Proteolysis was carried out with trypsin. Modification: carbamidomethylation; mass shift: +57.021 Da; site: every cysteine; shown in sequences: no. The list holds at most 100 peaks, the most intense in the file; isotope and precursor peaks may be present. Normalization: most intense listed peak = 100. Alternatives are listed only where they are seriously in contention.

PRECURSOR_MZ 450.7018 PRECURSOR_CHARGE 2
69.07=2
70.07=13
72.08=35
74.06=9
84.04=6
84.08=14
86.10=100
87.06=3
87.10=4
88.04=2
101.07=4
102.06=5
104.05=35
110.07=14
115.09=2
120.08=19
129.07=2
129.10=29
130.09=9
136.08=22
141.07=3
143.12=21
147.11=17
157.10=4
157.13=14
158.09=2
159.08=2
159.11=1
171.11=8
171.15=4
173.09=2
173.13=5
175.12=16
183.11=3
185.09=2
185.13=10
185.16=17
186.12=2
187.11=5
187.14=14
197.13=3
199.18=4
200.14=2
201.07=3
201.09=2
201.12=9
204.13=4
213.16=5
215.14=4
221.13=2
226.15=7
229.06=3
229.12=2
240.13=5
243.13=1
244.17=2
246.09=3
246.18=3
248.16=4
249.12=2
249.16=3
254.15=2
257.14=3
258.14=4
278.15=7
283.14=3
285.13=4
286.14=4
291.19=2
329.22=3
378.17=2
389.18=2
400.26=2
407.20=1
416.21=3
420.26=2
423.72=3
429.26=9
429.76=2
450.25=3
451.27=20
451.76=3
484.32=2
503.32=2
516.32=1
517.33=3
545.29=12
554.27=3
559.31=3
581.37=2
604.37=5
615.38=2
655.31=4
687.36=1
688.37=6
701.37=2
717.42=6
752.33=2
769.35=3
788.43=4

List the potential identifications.
MNTFEMK 99%

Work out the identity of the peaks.
m/z 147.11: y1
m/z 278.15: y2
m/z 407.20: y3
m/z 554.27: y4
m/z 655.31: y5
m/z 769.35: y6
m/z 246.09: b2
m/z 129.10: y1-H2O
m/z 130.09: y1-NH3
m/z 389.18: y3-H2O
m/z 752.33: y6-NH3
m/z 229.06: b2-NH3
m/z 74.06: immonium T
m/z 84.04: immonium E-H2O
m/z 84.08: immonium K-NH3
m/z 87.06: immonium N
m/z 102.06: immonium E
m/z 104.05: immonium M
m/z 120.08: immonium F

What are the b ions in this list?
b2.